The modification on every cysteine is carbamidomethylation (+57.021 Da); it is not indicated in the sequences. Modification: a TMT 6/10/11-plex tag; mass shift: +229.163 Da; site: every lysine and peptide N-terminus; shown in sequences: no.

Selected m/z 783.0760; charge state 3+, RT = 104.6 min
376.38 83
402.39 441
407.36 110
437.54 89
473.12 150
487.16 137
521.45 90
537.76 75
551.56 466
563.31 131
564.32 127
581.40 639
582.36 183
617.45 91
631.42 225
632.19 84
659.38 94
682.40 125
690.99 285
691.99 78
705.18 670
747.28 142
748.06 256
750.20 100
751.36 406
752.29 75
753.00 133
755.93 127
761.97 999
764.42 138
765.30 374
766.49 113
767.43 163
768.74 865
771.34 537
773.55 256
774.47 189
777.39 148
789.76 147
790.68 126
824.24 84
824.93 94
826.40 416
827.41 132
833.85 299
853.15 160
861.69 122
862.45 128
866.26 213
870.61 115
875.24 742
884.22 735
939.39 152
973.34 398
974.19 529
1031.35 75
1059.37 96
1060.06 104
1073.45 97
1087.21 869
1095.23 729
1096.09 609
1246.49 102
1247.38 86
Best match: GDGGKVECFIGSTPPPDR
Certainty: 99%
Modifications: only the fixed ones
Theoretical neutral mass: 2346.2044 Da
Explained intensity: 43%
Bonds covered: 11 of 17
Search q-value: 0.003
Source protein: Kin of IRRE-like protein 1 (Kirrel1, Q80W68)
Protein's organism: Mus musculus
Observed mass: 2346.206 Da
Ions assigned: 402.39 [b2]; 437.54 [b5^2]; 487.16 [b6^2]; 551.56 [b7^2]; 563.31 [y5-H2O]; 581.40 [y5]; 582.36 [y5 isotope]; 631.42 [b8^2]; 682.40 [y6]; 705.18 [b9^2]; 777.39 [p-H2O^3]; 826.40 [y8]; 827.41 [y8 isotope]; 833.85 [b12^2]; 875.24 [b13-H2O^2]; 884.22 [b13^2]; 939.39 [y9]; 973.34 [y16^2]; 1031.35 [y17^2]; 1087.21 [b17^2]; 1246.49 [y11]; 1247.38 [y11 isotope]

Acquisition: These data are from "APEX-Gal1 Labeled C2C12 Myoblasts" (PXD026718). Sample origin: Mus musculus. Recorded for this sample: strain: C2C12; material: myoblast cells; treatment: APEX-galectin-1 proximity labeling; extract: streptavidin enrichment of biotinylated proteins. Proteolysis: trypsin. MS instrument: Orbitrap Fusion | fragmentation: CID. MS2 resolution: low (0.5 m/z tolerance).